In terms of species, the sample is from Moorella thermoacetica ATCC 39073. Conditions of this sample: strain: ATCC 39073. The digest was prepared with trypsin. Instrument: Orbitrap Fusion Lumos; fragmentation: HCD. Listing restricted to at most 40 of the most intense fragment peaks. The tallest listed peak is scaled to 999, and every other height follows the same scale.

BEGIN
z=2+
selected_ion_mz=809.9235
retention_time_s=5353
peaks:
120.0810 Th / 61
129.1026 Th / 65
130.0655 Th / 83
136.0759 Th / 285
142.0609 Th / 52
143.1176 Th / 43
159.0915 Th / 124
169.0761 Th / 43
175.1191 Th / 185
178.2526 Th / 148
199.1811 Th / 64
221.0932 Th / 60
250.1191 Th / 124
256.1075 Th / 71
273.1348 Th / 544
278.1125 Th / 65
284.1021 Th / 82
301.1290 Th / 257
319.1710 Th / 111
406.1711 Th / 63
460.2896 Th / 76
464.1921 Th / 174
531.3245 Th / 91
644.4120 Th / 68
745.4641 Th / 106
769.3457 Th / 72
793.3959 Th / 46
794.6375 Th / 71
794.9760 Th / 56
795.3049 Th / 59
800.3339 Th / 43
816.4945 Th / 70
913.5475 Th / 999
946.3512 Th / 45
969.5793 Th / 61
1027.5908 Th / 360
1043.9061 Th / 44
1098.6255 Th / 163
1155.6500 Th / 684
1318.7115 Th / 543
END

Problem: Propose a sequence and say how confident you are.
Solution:
1. NWYGANPATLAATLR: 99%

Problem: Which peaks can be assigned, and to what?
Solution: immonium Y 136.0759 | immonium W 159.0915 | y1 175.1191 | internal YG 221.0932 | a2 273.1348 | b2-NH3 284.1021 | b2 301.1290 | internal YGAN 406.1711 | y4 460.2896 | b3 464.1921 | y5 531.3245 | y6 644.4120 | y7 745.4641 | y8 816.4945 | y9 913.5475 | y10 1027.5908 | y11 1098.6255 | y12 1155.6500 | y13 1318.7115

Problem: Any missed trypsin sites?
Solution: No missed cleavages.

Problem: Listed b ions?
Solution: b2 and b3.

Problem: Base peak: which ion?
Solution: m/z 913.5475 represents y9, namely the last 9 residues (PATLAATLR), charge 1+.